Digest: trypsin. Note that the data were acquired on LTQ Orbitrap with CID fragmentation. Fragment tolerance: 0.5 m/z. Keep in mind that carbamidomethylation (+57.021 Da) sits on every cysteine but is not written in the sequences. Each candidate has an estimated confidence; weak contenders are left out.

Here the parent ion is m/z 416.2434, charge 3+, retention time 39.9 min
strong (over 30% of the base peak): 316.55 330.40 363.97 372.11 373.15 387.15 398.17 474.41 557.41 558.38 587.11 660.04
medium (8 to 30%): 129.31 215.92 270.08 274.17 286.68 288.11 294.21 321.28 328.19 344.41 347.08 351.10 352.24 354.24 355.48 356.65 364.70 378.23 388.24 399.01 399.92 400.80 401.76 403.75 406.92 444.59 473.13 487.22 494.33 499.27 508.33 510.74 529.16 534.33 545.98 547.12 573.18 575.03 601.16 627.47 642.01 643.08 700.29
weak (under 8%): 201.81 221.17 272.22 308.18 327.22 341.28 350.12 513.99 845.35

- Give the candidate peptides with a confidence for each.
  MKATDLIDVLK
Match confidence: 99%
Not ruled out: none found

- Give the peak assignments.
  b6 660.04, y5 587.11, y4 474.41, y10^2 558.38, b6^2 330.40, b7^2 387.15, y5^2 294.21, b5 547.12, b7-18^2 378.23, y6 700.29, y9^2 or b9^2 494.33, b5^2 274.17, b8^2 444.59

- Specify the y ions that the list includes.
  y4, y5, y6 and y10.

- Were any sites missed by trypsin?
  Yes, 1: after K2.